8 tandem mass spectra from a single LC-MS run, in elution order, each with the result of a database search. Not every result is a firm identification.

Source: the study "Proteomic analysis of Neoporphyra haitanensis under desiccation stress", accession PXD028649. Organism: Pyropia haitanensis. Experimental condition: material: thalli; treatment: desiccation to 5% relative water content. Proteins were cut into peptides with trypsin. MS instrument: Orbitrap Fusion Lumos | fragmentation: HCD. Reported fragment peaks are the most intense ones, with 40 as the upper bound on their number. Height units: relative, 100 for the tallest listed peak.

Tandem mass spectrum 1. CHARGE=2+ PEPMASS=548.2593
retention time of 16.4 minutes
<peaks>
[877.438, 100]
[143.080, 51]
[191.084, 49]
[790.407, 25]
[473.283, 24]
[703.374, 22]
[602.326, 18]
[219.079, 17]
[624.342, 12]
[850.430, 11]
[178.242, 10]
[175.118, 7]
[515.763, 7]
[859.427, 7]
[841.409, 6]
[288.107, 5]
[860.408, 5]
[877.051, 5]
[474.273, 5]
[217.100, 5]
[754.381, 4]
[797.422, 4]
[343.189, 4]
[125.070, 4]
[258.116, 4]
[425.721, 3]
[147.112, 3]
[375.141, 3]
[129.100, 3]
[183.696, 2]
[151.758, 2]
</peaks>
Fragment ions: y1 (175.118); a2 (191.084); b2 (219.079); y6-H2O++ (343.189); y4 (473.283); y5 (602.326); y6 (703.374); y7 (790.407); y8-H2O (859.427); y8-NH3 (860.408); y8 (877.438)
Sequence: SMSSTEGLQR
Confidence in the match: 0.99
Next best: n/a
Formula: C42H74N14O18S
Explained intensity: 65%
Precursor neutral mass: 1094.504 Da

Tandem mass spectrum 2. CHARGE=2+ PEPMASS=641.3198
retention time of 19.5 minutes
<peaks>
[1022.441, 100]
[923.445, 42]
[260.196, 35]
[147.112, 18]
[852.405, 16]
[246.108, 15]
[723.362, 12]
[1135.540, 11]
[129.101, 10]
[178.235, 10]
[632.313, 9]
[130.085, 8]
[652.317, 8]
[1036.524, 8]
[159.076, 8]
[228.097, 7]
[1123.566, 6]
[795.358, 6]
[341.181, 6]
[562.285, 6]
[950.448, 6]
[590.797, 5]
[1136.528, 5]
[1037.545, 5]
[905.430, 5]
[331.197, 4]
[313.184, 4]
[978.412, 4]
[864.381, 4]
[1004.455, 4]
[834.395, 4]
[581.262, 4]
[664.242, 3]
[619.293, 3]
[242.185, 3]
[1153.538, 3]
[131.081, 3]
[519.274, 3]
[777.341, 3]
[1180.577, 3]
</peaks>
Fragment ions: y1-H2O (129.101); y1-NH3 (130.085); a2 (131.081); y1 (147.112); b2 (159.076); b3-H2O (228.097); y2-H2O (242.185); b3 (246.108); y2 (260.196); b4-H2O (341.181); y11++ (562.285); b6 (581.262); y12++ (590.797); precursor-H2O++ (632.313); y8-H2O (834.395); y8 (852.405); y9-H2O (905.430); y9 (923.445); b11 (1022.441); y10 (1036.524); y11 (1123.566); b12 (1135.540); y12 (1180.577)
Sequence: TGSIAEAPTGDLK, carrying a sodium ion in place of a proton (+21.982 Da) at an undetermined site
Confidence in the match: 0.90
Next best: n/a
Precursor neutral mass: 1280.625 Da

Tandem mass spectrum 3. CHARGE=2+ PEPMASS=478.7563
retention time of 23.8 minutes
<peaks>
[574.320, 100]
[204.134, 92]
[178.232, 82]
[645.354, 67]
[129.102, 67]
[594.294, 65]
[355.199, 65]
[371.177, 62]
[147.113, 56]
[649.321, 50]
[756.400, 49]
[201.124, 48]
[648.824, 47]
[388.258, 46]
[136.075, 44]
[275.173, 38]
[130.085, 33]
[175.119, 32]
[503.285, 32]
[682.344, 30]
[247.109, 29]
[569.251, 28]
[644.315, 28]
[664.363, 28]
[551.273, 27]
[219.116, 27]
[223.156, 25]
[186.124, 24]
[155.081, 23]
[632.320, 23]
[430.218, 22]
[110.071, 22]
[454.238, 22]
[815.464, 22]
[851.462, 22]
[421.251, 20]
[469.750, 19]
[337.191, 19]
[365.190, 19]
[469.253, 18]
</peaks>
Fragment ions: y1-H2O (129.102); y1-NH3 (130.085); y1 (147.113); T[Dehydrated]A internal (155.081); y2-H2O (186.124); a2 (201.124); y2 (204.134); y3 (275.173); y4 (388.258); y9++ (421.251); b5 (454.238); precursor-H2O++ (469.750); y5 (503.285); b6 (569.251); y6 (574.320); y7 (645.354); b7 (682.344)
Sequence: DLT[Dehydrated]AADLAGK
Confidence in the match: 0.55
Next best: D[Dehydrated]LTAADLAGK, probability 0.35
These differ only in where the modification sits.
Precursor neutral mass: 955.498 Da

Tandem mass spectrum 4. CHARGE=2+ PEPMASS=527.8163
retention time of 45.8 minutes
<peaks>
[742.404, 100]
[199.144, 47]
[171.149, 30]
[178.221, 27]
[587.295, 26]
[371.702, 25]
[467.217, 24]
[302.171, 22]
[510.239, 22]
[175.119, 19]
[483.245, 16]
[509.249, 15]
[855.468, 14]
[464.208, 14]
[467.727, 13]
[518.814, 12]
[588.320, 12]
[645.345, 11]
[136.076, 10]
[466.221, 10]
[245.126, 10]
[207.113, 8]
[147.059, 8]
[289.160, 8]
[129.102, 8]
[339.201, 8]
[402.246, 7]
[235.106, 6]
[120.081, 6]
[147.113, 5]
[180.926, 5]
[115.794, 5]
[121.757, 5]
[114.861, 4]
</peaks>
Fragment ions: a2 (171.149); y1 (175.119); b2 (199.144); y3 (289.160); y7++ (371.702); y4 (402.246); y5 (588.320); y6 (645.345); y7 (742.404)
Sequence: VVIPGWIGGR via the M+1 peak
Confidence in the match: 0.99
Next best: n/a
Formula: C50H80N14O11
Explained intensity: 46%
Precursor neutral mass: 1053.618 Da (M+1 peak)

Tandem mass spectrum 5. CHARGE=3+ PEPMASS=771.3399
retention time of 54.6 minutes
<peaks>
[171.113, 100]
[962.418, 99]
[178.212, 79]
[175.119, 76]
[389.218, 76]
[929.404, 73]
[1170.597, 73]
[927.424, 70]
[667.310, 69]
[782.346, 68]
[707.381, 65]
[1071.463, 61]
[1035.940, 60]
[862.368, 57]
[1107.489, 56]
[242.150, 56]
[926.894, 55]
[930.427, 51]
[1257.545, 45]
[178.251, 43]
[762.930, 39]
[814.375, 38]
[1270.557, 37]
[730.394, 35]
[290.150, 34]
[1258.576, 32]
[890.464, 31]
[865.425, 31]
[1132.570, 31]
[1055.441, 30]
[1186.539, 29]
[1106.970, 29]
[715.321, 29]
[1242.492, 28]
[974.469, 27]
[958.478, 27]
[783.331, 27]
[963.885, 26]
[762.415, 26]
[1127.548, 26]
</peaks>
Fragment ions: b2 (171.113); y1 (175.119); b3 (242.150); y2 (290.150); b4 (389.218); y5 (667.310); y6 (782.346); y15++ (862.368); y16++ (926.894); y7 (929.404); y17++ (962.418); y18++ (1035.940); b10 (1055.441); y19++ (1071.463); y20++ (1106.970); y10 (1186.539)
Sequence: VAAFAEVDDDAGSLFDYDVDR and a sodium ion in place of a proton (+21.982 Da), position not fixed by the fragments
Confidence in the match: 0.90
Next best: n/a
Precursor neutral mass: 2310.998 Da

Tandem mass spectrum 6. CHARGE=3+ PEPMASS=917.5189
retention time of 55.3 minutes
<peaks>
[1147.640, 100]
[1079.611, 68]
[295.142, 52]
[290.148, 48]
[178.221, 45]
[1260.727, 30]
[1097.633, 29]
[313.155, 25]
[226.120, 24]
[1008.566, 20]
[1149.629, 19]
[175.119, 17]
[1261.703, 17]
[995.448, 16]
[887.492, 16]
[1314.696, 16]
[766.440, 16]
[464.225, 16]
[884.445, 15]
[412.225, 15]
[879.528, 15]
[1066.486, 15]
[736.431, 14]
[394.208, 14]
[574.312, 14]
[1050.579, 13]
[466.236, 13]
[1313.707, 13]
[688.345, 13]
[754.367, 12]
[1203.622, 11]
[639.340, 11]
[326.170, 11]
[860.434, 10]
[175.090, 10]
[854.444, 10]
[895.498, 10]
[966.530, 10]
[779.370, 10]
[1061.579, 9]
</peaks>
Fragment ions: PVE internal (326.170); y10++ (574.312); y6 (736.431); b7 (766.440); b8 (879.528); b9 (1008.566); y9 (1050.579); b10-H2O (1061.579); b10 (1079.611); y10 (1147.640); y11 (1260.727)
Sequence: LAQKPVEIEAPQSVLPNTVFETIVK
Confidence in the match: 0.90
Next best: n/a
Formula: C126H208N30O38
Explained intensity: 37%
Precursor neutral mass: 2749.535 Da

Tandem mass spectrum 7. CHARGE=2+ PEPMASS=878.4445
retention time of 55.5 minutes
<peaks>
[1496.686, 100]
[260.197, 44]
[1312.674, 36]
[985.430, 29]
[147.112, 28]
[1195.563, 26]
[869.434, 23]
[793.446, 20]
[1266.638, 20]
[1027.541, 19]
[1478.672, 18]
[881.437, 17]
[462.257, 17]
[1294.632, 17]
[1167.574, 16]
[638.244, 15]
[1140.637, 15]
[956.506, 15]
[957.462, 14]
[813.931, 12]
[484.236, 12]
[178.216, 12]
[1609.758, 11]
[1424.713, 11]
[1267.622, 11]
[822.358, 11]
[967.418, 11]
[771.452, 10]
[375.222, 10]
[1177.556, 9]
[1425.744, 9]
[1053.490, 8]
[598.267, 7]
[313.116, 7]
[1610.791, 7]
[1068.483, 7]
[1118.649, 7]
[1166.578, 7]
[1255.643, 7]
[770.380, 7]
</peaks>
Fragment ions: y1 (147.112); y2 (260.197); b4-H2O (313.116); y3 (375.222); y4 (462.257); b7 (638.244); y7 (771.452); y16++ (813.931); b9 (822.358); precursor-H2O++ (869.434); b10-H2O (967.418); b10 (985.430); y10 (1118.649); b12-H2O (1177.556); b12 (1195.563); y11 (1255.643); a13 (1266.638); b13 (1294.632); y12 (1312.674); y13 (1425.744); b15-H2O (1478.672); b15 (1496.686); b16 (1609.758)
Sequence: ESGGLGDLAYPLVSDLK with a sodium ion in place of a proton (+21.982 Da) (unlocalised)
Confidence in the match: 0.90
Next best: n/a
Precursor neutral mass: 1754.874 Da

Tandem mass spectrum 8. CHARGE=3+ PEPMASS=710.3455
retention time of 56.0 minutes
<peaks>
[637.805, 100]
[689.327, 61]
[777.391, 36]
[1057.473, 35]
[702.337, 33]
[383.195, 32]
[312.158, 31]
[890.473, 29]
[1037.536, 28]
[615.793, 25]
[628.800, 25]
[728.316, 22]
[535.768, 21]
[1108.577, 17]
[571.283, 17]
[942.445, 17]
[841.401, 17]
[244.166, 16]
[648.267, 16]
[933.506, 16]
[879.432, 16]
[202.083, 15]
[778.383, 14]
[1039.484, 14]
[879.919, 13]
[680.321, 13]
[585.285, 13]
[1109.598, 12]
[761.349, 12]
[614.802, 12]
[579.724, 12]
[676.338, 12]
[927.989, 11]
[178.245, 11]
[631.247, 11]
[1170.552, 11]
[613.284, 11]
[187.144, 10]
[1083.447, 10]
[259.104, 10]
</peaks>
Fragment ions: b2 (202.083); y2 (244.166); b3 (259.104); y15++ (879.432); y8 (933.506); b10 (1083.447)
Sequence: NSGITWGEDTLGEYLINPK, carrying a sodium ion in place of a proton (+21.982 Da) at an undetermined site
Confidence in the match: 0.40
Next best: n/a
Precursor neutral mass: 2128.015 Da